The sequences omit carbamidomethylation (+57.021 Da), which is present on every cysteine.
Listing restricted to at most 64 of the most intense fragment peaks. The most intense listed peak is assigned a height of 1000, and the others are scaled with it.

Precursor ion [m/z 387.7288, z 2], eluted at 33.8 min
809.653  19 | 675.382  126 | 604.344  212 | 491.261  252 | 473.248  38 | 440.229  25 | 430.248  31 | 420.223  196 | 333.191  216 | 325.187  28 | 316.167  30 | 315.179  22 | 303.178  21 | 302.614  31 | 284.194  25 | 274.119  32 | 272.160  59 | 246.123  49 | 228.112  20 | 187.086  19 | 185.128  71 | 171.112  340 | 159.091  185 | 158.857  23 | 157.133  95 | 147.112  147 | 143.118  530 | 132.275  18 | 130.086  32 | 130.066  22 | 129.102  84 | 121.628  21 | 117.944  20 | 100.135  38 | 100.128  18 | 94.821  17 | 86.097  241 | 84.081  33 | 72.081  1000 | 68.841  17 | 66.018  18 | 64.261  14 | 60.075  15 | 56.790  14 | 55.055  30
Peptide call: VALASWK (confidence 0.99)
PTMs: none | Monoisotopic mass: 773.4436 Da | Error: -0.7 ppm | Matched intensity: 89% | Bond coverage: 6 of 6 | From protein: LTD domain-containing protein (ASPBRDRAFT_61553, A0A1L9V2F2) | Location: 286-292 | Organism: Aspergillus brasiliensis | Measured neutral mass: 773.443 Da | Order not fixed by the main ion series: none
Peak labels: 147.112 -> y1 +K; 333.191 -> y2 +W; 420.223 -> y3 +S; 491.261 -> y4 +A; 604.344 -> y5 +L; 675.382 -> y6 +A; 171.112 -> b2 +VA; 284.194 -> b3 +L; 129.102 -> y1-H2O; 130.086 -> y1-NH3; 315.179 -> y2-H2O; 316.167 -> y2-NH3; 473.248 -> y4-H2O; 143.118 -> a2; 157.133 -> int. AL-CO; 185.128 -> int. AL; 246.123 -> int. SW-CO; 272.160 -> int. LAS; 274.119 -> int. SW; 72.081 -> V immonium; 84.081 -> K-NH3 immonium; 86.097 -> L/I immonium; 159.091 -> W immonium

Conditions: In terms of species, the sample is from Aspergillus brasiliensis CBS 101740. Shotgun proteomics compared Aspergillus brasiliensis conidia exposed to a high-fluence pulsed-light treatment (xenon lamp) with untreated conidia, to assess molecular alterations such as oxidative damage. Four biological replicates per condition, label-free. Experimental condition: strain: CBS 101740; material: conidia; treatment: pulsed light; dose: 1.24 J/cm2. Digestion: trypsin. Instrument = Q Exactive HF.